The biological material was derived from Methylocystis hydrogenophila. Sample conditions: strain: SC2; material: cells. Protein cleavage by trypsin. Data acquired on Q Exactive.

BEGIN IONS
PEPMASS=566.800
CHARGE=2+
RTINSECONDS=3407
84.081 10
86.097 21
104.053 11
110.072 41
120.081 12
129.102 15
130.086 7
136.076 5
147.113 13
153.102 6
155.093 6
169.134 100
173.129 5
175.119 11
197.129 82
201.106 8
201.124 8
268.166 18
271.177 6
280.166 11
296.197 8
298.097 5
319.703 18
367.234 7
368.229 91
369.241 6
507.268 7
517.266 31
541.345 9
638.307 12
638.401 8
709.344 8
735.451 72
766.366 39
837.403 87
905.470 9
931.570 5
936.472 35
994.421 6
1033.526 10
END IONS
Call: VPVAGAMFANR
Est. probability: 0.99
Mods: none; Chemical formula: C50H81N15O13S; Calculated monoisotopic mass: 1131.5859 Da; Measured neutral mass: 1131.585 Da
Ions assigned: a2 at 169.134, y8 at 837.403, b2 at 197.129, y7 at 766.366, y9 at 936.472, y10^2+ at 517.266, internal PVA at 268.166, imm F at 120.081, y5 at 638.307, imm M at 104.053, y1 at 175.119, y10 at 1033.526, b3 at 296.197, y6 at 709.344, y4 at 507.268, b4 at 367.234